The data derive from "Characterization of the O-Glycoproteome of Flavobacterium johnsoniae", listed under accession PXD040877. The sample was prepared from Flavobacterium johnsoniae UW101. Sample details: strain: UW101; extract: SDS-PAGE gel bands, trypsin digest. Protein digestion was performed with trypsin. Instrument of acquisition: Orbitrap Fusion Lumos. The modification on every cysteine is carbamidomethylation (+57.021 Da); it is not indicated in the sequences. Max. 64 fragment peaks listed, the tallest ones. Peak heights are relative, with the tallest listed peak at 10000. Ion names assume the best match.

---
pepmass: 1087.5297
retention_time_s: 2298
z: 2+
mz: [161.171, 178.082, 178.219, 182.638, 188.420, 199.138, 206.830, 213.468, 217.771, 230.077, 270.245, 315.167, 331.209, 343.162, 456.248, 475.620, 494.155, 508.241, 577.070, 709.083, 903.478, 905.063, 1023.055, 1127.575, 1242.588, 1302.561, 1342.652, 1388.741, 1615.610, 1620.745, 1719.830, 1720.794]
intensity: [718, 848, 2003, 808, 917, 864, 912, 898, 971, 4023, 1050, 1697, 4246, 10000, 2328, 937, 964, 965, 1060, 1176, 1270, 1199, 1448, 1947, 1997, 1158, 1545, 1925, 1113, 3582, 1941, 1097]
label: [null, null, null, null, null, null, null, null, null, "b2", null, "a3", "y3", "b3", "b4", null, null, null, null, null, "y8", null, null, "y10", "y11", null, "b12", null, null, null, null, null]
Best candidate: NDIIVYDVDSHACIIDGVR
Chance of being right: 0.90
PTMs: only the fixed ones
Elemental formula: C93H148N26O32S
Precursor error: -1.2 ppm
Taxon: Flavobacterium johnsoniae
Order not shown by the fragments: N1-D2, V5-V8, S10-H11, C13-D16, G17-R19